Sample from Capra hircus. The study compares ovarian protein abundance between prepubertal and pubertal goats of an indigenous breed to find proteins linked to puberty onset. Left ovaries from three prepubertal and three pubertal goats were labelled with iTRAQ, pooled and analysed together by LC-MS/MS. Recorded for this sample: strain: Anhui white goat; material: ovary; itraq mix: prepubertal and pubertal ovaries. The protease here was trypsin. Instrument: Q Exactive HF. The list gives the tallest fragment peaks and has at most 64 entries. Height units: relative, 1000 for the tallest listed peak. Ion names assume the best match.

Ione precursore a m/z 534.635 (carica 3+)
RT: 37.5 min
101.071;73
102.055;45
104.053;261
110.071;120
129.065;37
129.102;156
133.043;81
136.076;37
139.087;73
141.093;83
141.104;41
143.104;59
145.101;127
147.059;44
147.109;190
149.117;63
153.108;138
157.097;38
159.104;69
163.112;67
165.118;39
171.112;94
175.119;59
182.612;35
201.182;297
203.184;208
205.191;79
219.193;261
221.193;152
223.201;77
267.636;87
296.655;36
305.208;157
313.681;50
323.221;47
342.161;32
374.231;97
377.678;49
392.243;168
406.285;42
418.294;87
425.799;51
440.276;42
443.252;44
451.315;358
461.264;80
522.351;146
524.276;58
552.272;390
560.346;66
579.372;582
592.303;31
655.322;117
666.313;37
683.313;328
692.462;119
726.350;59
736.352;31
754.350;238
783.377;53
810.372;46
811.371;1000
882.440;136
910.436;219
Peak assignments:
451.315: y1 +K[iTRAQ8plex]
522.351: y2 +A
579.372: y3 +G
692.462: y4 +L
392.243: b1 +[iTRAQ8plex]-S
552.272: b2 +C[Carbamidomethyl]
683.313: b3 +M
754.350: b4 +A
811.371: b5 +G
910.436: b6 +V
524.276: a2
655.322: a3
726.350: a4
783.377: a5
882.440: a6
101.071: internal AG-CO
129.065: internal AG
129.102: internal GV-CO
157.097: internal GV
171.112: internal LG
104.053: imm(M)
133.043: imm(C(cam))
305.208: intact tag
Best match: [iTRAQ8plex]-SC[Carbamidomethyl]MAGVLGAK[iTRAQ8plex] - firm
Formula: C54[13C]14H120N18[15N]2O19S2
Share of listed intensity explained: 59%
Cleavages seen: 9 of 9
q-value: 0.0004
From protein: Fibulin-2 (A0A8C2Y1Z2)
Protein's organism: Capra hircus
Residues the ladder does not order: none